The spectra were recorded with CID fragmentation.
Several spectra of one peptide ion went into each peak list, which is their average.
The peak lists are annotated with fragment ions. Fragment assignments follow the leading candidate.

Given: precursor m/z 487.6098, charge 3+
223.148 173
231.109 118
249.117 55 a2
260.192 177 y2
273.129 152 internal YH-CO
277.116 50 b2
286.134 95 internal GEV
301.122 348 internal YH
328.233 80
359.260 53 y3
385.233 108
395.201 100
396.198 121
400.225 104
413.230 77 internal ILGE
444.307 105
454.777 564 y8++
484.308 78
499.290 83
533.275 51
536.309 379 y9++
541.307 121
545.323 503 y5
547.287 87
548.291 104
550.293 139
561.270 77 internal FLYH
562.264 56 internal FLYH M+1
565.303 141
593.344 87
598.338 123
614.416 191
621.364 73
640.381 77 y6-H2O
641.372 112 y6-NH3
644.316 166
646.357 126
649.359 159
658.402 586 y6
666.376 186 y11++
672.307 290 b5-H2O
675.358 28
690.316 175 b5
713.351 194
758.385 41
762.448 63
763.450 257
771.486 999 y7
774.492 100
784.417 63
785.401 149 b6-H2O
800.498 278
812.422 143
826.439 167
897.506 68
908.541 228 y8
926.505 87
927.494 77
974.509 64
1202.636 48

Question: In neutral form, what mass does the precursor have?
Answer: The m/z less the proton mass (1.00728), all multiplied by 3, is 1459.808 Da.

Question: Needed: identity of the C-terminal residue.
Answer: Lysine, symbol K.

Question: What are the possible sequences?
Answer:
#1 EFLYHILGEVIK, 0.99

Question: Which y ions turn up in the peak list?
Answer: y2, y3, y5, y6, y7, y8, y9 and y11.

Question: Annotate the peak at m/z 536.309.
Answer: m/z 536.309 is identified as y9++, representing the last 9 residues (YHILGEVIK), charge 2+.